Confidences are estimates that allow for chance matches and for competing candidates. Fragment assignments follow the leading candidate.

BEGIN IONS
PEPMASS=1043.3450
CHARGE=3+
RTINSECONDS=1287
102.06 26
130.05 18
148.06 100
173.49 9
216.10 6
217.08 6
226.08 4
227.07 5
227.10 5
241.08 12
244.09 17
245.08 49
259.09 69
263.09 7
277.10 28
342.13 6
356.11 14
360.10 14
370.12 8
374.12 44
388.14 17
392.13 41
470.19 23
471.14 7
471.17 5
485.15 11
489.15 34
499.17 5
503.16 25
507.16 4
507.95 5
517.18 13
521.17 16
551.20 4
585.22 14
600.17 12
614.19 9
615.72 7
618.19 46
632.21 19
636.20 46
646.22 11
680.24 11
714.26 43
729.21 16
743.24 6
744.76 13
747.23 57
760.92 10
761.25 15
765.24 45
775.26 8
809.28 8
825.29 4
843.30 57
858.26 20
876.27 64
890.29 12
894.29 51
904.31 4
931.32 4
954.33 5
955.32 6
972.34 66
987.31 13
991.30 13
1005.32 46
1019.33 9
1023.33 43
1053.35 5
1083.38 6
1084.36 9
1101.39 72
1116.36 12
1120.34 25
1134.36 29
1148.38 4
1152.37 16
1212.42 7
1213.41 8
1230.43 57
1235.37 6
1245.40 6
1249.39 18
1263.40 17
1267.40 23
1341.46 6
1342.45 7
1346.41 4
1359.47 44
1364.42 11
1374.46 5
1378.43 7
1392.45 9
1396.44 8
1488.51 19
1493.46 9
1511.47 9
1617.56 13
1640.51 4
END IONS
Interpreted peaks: 148.06 y1, 277.10 y2, 392.13 y3, 521.17 y4, 636.20 y5, 765.24 y6, 894.29 y7, 1023.33 y8, 1152.37 y9, 1267.40 y10, 1396.44 y11, 1511.47 y12, 1640.51 y13, 244.09 b2, 470.19 b4, 585.22 b5, 714.26 b6, 843.30 b7, 972.34 b8, 1101.39 b9, 1230.43 b10, 1359.47 b11, 1488.51 b12, 1617.56 b13, 130.05 y1-H2O, 259.09 y2-H2O, 374.12 y3-H2O, 503.16 y4-H2O, 618.19 y5-H2O, 747.23 y6-H2O, 876.27 y7-H2O, 1005.32 y8-H2O, 1134.36 y9-H2O, 1249.39 y10-H2O, 1378.43 y11-H2O, 1493.46 y12-H2O, 226.08 b2-H2O, 227.07 b2-NH3, 825.29 b7-H2O, 954.33 b8-H2O, 955.32 b8-NH3, 1083.38 b9-H2O, 1084.36 b9-NH3, 1212.42 b10-H2O, 1213.41 b10-NH3, 1341.46 b11-H2O, 1342.45 b11-NH3, 216.10 a2, 217.08 int. ED-CO, 227.10 int. EP, 245.08 int. ED, 342.13 int. PED, 360.10 int. DED, 370.12 int. EEE-H2O, 388.14 int. EEE, 471.17 int. EPED, 489.15 int. EDED, 517.18 int. EEEE, 102.06 Imm-E
Rank 1: NEPEDEEEEEEEEDEDEEEEDEDEE
Chance of being right: 0.99
Close rivals: none
Modifications: none | Calculated monoisotopic mass: 3127.0076 Da | Mass error: +1.8 ppm | Share of listed intensity explained: 79% | Bond coverage: 22 of 24 | Protein: High mobility group protein B2 (HMGB2, P26583) | Protein positions: 185-209 | Species: Homo sapiens | Neutral mass: 3127.013 Da

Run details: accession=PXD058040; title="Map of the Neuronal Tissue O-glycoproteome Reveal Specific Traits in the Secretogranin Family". Derived from Homo sapiens. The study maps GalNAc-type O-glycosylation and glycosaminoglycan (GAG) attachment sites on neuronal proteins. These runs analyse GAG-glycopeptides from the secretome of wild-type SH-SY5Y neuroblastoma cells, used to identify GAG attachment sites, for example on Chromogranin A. Experimental condition: strain: SH-SY5Y; material: conditioned culture medium (secretome); genotype: wild type; medium: serum-free RPMI. Cleavage enzyme: trypsin. Instrument and fragmentation method: Orbitrap Fusion, HCD.